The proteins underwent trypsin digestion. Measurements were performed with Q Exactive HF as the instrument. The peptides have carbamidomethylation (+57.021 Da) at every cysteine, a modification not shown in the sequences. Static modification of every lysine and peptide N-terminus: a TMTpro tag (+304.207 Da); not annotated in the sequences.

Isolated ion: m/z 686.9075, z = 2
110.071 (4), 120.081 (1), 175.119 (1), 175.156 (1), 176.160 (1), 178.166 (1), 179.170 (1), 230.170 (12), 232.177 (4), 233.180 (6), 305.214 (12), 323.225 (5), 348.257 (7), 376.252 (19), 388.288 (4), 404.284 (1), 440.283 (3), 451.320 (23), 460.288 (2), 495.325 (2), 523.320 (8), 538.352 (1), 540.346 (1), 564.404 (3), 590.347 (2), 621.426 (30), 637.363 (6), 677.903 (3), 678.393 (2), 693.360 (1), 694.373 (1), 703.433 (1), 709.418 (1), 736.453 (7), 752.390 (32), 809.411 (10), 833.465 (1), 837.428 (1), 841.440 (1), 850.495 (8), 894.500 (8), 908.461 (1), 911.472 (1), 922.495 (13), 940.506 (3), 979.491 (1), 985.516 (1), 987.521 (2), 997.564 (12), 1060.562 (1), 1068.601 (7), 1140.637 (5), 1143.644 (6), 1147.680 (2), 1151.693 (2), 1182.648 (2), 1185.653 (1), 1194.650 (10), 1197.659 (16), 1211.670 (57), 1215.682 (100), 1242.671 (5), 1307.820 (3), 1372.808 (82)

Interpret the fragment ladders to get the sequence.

The neutral mass calculated from the precursor m/z 686.9075 and charge 2+ is 1371.800 Da.

y series | from C-terminus | start H2O + H+ (19.018):
y1 451.320: +432.302 = K(+304.21)
y2 564.404: +113.084 = L/I
y3 621.426: +57.022 = G
y4 736.453: +115.027 = D
y5 850.495: +114.042 = N
y6 997.564: +147.069 = F
From the final y ion to the whole peptide (MH+): 375.24 = A with the terminal +304.21

b fragments, read from the N-terminus, starting with one proton (1.007):
b1 376.252: +375.245 = A with the terminal +304.21
b2 523.320: +147.068 = F
b3 637.363: +114.043 = N
b4 752.390: +115.027 = D
b5 809.411: +57.021 = G
b6 922.495: +113.084 = L/I
From the last b ion to the whole peptide (MH+, less water): 432.30 = K(+304.21)

It matches AFNDGLK, which is 1371.801 Da by calculation. The masses do not tell L from I, so that choice is not read from the ladders.

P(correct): 99%
Explained peaks:
120.081  imm. F
305.214  tag ion
348.257  a1+
376.252  b1+
451.320  y1+
495.325  a2+
523.320  b2+
564.404  y2+
621.426  y3+
637.363  b3+
677.903  parent-H2O++
678.393  parent-NH3++
736.453  y4+
752.390  b4+
809.411  b5+
833.465  y5-NH3+
850.495  y5+
894.500  a6+
922.495  b6+
997.564  y6+
1372.808  parent+